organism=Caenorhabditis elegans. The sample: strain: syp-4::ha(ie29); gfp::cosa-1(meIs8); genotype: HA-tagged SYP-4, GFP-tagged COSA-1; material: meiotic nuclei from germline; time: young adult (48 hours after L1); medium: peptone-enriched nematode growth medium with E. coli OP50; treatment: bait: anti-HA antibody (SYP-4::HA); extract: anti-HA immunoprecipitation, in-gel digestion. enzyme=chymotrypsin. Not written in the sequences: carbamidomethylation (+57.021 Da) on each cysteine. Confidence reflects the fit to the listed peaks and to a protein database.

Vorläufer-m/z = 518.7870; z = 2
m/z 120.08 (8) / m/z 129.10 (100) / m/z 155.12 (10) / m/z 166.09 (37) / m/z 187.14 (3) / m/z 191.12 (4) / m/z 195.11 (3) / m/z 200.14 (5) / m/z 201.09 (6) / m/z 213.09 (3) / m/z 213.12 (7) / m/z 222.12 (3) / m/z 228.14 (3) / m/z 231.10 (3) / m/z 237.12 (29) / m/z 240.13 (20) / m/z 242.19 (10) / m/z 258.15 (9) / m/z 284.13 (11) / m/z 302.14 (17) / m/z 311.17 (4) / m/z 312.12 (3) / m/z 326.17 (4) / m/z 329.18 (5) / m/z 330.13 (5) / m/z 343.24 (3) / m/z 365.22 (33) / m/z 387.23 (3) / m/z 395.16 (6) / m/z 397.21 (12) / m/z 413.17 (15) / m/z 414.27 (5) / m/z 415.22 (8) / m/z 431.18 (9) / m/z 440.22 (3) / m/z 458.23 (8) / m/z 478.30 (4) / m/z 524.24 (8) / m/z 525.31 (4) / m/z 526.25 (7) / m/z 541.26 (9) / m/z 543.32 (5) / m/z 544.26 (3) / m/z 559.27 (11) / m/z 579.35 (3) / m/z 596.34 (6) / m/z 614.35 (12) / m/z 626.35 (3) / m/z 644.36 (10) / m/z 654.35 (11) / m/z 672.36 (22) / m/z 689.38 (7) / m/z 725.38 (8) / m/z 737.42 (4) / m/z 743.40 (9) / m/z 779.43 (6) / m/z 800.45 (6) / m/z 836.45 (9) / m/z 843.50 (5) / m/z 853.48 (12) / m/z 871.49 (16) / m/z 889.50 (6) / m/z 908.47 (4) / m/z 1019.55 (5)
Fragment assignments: 166.09 is y1 +F | 237.12 is y2 +A | 365.22 is y3 +K | 478.30 is y4 +I | 579.35 is y5 +T | 779.43 is y7 +AE | 908.47 is y8 +E | 258.15 is b2 +KE | 329.18 is b3 +A | 458.23 is b4 +E | 559.27 is b5 +T | 672.36 is b6 +I | 800.45 is b7 +K | 871.49 is b8 +A | 240.13 is b2-H2O | 311.17 is b3-H2O | 440.22 is b4-H2O | 541.26 is b5-H2O | 654.35 is b6-H2O | 853.48 is b8-H2O | 644.36 is a6 | 843.50 is a8 | 200.14 is internal-KA | 201.09 is internal-EA | 213.09 is internal-ET-H2O | 231.10 is internal-ET | 242.19 is internal-IK | 284.13 is internal-AET-H2O | 302.14 is internal-AET | 312.12 is internal-EAE-H2O | 330.13 is internal-EAE | 343.24 is internal-TIK | 414.27 is internal-TIKA | 415.22 is internal-AETI | 431.18 is internal-EAET | 120.08 is immonium F
Peptide call: KEAETIKAF (high, 99%)
PTMs: none | Intensity explained: 57% | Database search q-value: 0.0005 | Organism: Caenorhabditis elegans | Precursor neutral mass: 1035.559 Da | Stretches of unproven order: none